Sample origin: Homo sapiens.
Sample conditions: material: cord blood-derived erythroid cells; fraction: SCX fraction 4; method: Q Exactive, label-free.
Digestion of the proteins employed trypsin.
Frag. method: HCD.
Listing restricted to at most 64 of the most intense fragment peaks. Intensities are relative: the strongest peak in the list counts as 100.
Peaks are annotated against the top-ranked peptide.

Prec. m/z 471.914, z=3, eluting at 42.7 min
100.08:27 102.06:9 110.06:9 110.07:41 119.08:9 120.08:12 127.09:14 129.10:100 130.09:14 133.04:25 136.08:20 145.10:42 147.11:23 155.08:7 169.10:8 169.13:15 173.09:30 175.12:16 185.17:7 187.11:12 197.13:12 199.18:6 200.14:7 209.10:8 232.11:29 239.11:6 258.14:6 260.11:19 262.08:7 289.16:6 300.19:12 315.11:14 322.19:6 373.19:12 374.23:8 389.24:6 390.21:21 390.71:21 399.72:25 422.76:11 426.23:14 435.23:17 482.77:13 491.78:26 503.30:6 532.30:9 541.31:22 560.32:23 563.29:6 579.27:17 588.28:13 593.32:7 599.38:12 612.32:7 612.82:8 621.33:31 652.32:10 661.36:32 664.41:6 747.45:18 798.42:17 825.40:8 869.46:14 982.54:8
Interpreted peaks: 175.12 (y1 +R), 289.16 (y3 +GG), 390.21 (y4 +T), 503.30 (y5 +I), 560.32 (y6 +G), 661.36 (y7 +T), 798.42 (y8 +H), 399.72 (y8^2+), 869.46 (y9 +A), 435.23 (y9^2+), 982.54 (y10 +L), 491.78 (y10^2+), 541.31 (y11^2+ +V), 621.33 (y12^2+ +C[+57.0215]), 173.09 (b2 +AT), 563.29 (b11^2+), 390.71 (y8-H2O^2+), 426.23 (y9-H2O^2+), 482.77 (y10-H2O^2+), 532.30 (y11-H2O^2+), 612.32 (y12-H2O^2+), 612.82 (y12-NH3^2+), 155.08 (b2-H2O), 315.11 (b3-H2O), 145.10 (a2), 209.10 (internal AH), 232.11 (internal C[+57.0215]V-CO), 239.11 (internal HT), 260.11 (internal C[+57.0215]V), 262.08 (internal TC[+57.0215]), 322.19 (internal LAH), 373.19 (internal C[+57.0215]VL), 110.07 (immonium H), 133.04 (immonium C(cam))
Possible sequences:
  ATC[+57.0215]VLAHTGITGGR (very high)
Mods: carbamidomethylation on C3 | Calculated monoisotopic mass: 1412.7194 Da | Explained intensity: 57% | Bond coverage: 11 of 13 | Neutral mass: 1412.720 Da | Residues whose order the peaks leave open: A1-T2